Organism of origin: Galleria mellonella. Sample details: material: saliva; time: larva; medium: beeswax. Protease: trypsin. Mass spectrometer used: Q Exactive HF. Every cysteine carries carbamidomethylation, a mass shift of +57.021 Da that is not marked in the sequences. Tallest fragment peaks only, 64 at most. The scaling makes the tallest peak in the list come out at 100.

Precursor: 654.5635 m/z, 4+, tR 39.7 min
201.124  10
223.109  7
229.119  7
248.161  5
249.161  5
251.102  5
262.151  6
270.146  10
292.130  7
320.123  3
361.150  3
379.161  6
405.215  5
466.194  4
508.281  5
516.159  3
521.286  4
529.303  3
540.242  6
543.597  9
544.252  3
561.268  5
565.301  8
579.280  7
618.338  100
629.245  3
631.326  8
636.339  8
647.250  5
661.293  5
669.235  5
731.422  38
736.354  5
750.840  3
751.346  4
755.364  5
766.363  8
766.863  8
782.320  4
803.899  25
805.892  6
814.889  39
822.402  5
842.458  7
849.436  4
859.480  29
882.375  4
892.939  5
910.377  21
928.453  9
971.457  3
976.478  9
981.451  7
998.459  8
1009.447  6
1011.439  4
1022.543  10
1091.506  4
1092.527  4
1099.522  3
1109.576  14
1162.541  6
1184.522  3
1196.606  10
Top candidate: no reliable match